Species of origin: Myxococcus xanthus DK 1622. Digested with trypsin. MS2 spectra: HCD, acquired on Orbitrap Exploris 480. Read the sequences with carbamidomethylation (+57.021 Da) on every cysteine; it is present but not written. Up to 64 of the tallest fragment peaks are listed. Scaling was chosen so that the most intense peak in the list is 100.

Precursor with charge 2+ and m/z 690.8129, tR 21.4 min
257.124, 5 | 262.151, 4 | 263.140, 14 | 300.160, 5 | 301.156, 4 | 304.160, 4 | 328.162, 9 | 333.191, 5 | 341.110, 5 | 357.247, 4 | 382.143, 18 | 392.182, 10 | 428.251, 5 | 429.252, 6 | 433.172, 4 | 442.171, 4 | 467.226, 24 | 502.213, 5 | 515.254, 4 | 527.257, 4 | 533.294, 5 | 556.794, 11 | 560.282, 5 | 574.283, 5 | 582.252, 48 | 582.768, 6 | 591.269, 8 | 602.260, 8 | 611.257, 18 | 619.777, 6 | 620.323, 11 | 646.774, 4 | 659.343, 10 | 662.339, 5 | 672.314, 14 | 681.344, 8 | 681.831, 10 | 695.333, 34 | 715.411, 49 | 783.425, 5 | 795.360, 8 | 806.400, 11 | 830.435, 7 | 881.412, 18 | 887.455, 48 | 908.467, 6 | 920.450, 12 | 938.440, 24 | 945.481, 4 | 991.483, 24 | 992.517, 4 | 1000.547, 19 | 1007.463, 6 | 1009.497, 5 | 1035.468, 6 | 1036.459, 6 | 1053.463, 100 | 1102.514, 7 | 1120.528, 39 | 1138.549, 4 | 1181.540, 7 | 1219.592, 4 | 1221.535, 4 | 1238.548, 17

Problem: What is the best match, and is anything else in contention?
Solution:
#1 AAGQN(+0.98)GWIDYER | 99%

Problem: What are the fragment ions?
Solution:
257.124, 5 int(AGQ) | 262.151, 4 ? | 263.140, 14 ? | 300.160, 5 ? | 301.156, 4 ? | 304.160, 4 y2 | 328.162, 9 b4 | 333.191, 5 ? | 341.110, 5 ? | 357.247, 4 ? | 382.143, 18 ? | 392.182, 10 int(IDY) | 428.251, 5 ? | 429.252, 6 ? | 433.172, 4 ? | 442.171, 4 ? | 467.226, 24 y3 | 502.213, 5 ? | 515.254, 4 ? | 527.257, 4 ? | 533.294, 5 ? | 556.794, 11 ? | 560.282, 5 ? | 574.283, 5 ? | 582.252, 48 y4 | 582.768, 6 ? | 591.269, 8 y9++ | 602.260, 8 ? | 611.257, 18 y10-NH3++ | 619.777, 6 y10++ | 620.323, 11 ? | 646.774, 4 y11-NH3++ | 659.343, 10 ? | 662.339, 5 ? | 672.314, 14 ? | 681.344, 8 ? | 681.831, 10 ? | 695.333, 34 y5 | 715.411, 49 ? | 783.425, 5 ? | 795.360, 8 ? | 806.400, 11 ? | 830.435, 7 ? | 881.412, 18 y6 | 887.455, 48 ? | 908.467, 6 ? | 920.450, 12 ? | 938.440, 24 y7 | 945.481, 4 ? | 991.483, 24 ? | 992.517, 4 ? | 1000.547, 19 ? | 1007.463, 6 ? | 1009.497, 5 ? | 1035.468, 6 y8-H2O | 1036.459, 6 ? | 1053.463, 100 y8 | 1102.514, 7 ? | 1120.528, 39 ? | 1138.549, 4 ? | 1181.540, 7 y9 | 1219.592, 4 ? | 1221.535, 4 y10-NH3 | 1238.548, 17 y10

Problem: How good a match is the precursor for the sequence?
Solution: Calculated m/z: 690.8126; error: +0.5 ppm.

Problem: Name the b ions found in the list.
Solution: b4.